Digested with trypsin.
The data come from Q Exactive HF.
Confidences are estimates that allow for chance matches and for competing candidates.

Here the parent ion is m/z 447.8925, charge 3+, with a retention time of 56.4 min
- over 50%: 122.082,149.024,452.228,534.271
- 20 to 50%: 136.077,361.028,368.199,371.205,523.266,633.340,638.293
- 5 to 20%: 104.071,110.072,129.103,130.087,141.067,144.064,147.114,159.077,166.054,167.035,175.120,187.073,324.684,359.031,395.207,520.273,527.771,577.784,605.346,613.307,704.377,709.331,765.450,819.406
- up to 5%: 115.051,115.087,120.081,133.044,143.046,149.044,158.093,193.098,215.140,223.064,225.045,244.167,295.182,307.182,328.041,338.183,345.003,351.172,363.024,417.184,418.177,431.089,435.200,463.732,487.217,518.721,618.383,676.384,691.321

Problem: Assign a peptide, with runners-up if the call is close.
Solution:
  RVDYVADAGGYR | very high

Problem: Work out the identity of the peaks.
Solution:
internal GG 115.05
b2-NH3++ 120.08
immonium Y 136.08
y1-NH3 158.09
internal AD-CO 159.08
y1 175.12
internal AD 187.07
y2 338.18
b3 371.21
y3 395.21
y4-NH3 435.20
y4 452.23
y5 523.27
b4 534.27
a5 605.35
b5 633.34
y6 638.29
a6 676.38
y7-H2O 691.32
b6 704.38
y7 709.33
b7 819.41

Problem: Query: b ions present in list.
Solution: b3, b4, b5, b6 and b7.

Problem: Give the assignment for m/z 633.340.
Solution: That's b5 at m/z 633.340, in other words the first 5 residues (RVDYV), charge 1+.